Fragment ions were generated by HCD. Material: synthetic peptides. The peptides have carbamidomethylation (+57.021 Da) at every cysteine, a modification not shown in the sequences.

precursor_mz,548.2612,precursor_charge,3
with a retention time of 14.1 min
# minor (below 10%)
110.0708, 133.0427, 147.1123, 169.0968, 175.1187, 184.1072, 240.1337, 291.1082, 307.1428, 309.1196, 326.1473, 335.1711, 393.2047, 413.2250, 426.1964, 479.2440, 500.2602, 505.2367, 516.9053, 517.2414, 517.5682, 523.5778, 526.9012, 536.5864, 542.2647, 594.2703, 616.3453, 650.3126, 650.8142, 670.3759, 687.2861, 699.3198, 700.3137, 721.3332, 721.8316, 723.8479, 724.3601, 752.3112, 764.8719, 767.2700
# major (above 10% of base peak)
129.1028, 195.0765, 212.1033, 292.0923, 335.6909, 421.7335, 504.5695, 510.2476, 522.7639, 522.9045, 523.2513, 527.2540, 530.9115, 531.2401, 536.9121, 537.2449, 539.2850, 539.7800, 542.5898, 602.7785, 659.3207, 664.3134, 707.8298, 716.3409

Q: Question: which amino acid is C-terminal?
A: That is arginine (R).

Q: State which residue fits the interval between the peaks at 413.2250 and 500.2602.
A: The interval measures 87.0352 and matches serine (S), residue mass 87.0320.

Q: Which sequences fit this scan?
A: NPNLCSDSRVSHTR (0.99)

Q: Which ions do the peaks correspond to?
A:
175.1187 → y1
413.2250 → y3
500.2602 → y4
421.7335 → y7^2
479.2440 → y8^2
522.7639 → y9^2
602.7785 → y10^2
659.3207 → y11^2
716.3409 → y12^2
764.8719 → y13^2
510.2476 → y13^3
212.1033 → b2
326.1473 → b3
594.2703 → y10-NH3^2
650.3126 → y11-H2O^2
650.8142 → y11-NH3^2
707.8298 → y12-NH3^2
195.0765 → b2-NH3
309.1196 → b3-NH3
184.1072 → a2
542.2647 → precursor-H2O^3
542.5898 → precursor-NH3^3
110.0708 → immonium H
133.0427 → immonium C(cam)